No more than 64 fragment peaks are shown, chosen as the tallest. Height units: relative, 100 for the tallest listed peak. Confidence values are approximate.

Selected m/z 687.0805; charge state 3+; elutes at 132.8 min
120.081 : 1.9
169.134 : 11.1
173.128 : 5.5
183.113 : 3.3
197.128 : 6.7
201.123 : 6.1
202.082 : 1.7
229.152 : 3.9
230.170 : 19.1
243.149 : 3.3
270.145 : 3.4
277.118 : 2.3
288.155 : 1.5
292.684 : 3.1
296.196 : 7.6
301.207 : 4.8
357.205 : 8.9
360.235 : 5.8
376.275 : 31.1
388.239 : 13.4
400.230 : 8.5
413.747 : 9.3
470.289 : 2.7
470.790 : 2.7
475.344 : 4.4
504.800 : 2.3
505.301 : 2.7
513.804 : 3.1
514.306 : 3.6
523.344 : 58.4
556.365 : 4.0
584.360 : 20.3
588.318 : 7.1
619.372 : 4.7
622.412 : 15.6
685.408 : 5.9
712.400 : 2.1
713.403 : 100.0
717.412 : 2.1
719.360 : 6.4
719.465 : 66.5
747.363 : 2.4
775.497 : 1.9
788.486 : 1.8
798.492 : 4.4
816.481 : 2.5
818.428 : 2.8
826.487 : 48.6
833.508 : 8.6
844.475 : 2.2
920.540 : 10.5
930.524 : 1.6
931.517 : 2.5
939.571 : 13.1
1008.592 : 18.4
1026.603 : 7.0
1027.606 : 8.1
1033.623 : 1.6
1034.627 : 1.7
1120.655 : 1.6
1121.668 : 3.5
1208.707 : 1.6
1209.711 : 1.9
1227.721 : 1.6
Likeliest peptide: (tmt)-ASPVELLSLSNPVFK(tmt) 0.99
Modified residues: a TMT 6/10/11-plex tag on the N-terminus and a TMT 6/10/11-plex tag on K15 | Elemental formula: C90[13C]8H161N19[15N]2O26 | Monoisotopic mass: 2058.2131 Da | Precursor error: +3.2 ppm | Intensity explained: 83% | Bond coverage: 13 of 14 | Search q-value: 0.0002 | Residues whose order the peaks leave open: P3-V4
Assigned peaks: 120.081: imm(F); 169.134: int PV-CO; 173.128: int LS-CO; 183.113: int LS-H2O; 197.128: int PV; 201.123: int LS; 202.082: int SN; 230.170: intact tag; 270.145: int SLS-H2O; 288.155: int SLS; 301.207: b1; 360.235: y4^2; 376.275: y1; 388.239: b2; 523.344: y2; 556.365: a4; 584.360: b4; 622.412: y3; 685.408: a5; 713.403: b5; 719.465: y4; 798.492: a6; 816.481: y5-NH3; 826.487: b6; 833.508: y5; 920.540: y6; 939.571: b7; 1008.592: b8-H2O; 1026.603: b8; 1027.606: b8 M+1; 1033.623: y7; 1034.627: y7 M+1; 1120.655: y8; 1121.668: b9-H2O; 1208.707: b10-H2O; 1209.711: b10-H2O M+1

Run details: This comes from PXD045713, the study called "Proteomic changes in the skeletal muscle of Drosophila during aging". Taxon: Drosophila melanogaster. Conditions of this sample: run type: fraction series; strain: w1118; material: thorax (skeletal muscle), male; mixed conditions: age 1 week and 8 weeks; fraction: 11. enzyme=trypsin. MS instrument: Orbitrap Fusion | fragmentation: HCD.